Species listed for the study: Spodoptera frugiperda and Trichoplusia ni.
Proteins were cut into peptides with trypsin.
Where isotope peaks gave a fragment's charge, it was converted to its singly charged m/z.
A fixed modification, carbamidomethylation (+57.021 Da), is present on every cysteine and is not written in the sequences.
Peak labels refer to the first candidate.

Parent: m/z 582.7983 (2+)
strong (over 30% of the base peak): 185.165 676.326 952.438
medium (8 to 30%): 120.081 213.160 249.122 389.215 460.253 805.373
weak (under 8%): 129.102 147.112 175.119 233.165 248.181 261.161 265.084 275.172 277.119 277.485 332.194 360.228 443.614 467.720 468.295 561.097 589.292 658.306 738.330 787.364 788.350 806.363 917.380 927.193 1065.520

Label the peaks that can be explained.
* 147.112 = y(1)
* 275.172 = y(3)
* 332.194 = y(4)
* 389.215 = y(5)
* 460.253 = y(6)
* 589.292 = y(7)
* 676.326 = y(8)
* 805.373 = y(9)
* 952.438 = y(10)
* 1065.520 = y(11)
* 213.160 = b(2)
* 360.228 = b(3)
* 129.102 = y(1)-H2O
* 787.364 = y(9)-H2O
* 788.350 = y(9)-NH3
* 467.720 = y(10)-H2O^2+
* 185.165 = a(2)
* 233.165 = internal-IF-CO
* 249.122 = internal-FE-CO
* 261.161 = internal-IF
* 277.119 = internal-FE
* 120.081 = immonium F

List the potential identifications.
VIFESEAGGGAK [0.99]